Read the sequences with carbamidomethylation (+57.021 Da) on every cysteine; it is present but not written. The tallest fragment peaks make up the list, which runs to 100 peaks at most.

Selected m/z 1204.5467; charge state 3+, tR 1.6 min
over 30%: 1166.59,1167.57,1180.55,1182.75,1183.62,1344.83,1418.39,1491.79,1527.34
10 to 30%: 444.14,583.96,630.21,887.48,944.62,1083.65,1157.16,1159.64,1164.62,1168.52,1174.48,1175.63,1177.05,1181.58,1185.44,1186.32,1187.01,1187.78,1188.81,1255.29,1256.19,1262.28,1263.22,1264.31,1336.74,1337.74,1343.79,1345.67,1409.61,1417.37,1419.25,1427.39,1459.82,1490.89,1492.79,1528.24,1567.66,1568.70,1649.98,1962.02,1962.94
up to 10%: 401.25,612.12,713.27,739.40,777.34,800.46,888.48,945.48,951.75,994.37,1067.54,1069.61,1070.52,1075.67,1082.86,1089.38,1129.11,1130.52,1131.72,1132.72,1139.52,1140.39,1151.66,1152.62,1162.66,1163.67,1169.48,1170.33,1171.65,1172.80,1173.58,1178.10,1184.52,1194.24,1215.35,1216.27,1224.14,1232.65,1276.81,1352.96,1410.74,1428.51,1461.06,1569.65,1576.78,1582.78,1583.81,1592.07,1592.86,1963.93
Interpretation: AAGDDEAM[Dioxidation]FYDEDYVTALEHGLPPTAGLGIGIDR, 30%; alternatively anything else, 70%
Measured neutral mass: 3610.618 Da
Peak annotations: y_12 = 1166.59, y_12 13C = 1167.57, y_27^2+ or b_28^2+ = 1491.79, y_28^2+ = 1527.34, b_23-18^2+ = 1263.22, y_24^2+ = 1255.29, y_12^2+ = 583.96, b_30-18^2+ = 1567.66, y_14 or y_25^2+ = 1336.74, b_7 or y_6 = 630.21, y_19^2+ = 944.62, y_29^2+ = 1592.07, y_11 = 1069.61, y_8 = 800.46, y_20^2+ = 994.37, y_21^2+ = 1075.67, b_30^2+ = 1576.78

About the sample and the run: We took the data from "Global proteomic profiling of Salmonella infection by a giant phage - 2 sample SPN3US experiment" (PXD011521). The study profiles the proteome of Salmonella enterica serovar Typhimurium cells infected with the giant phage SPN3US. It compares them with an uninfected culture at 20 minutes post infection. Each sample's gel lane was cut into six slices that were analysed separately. The protein sample was treated with trypsin for digestion. Measurements were performed with LTQ Orbitrap Velos as the instrument. Fragment m/z values are accurate only to about 0.5.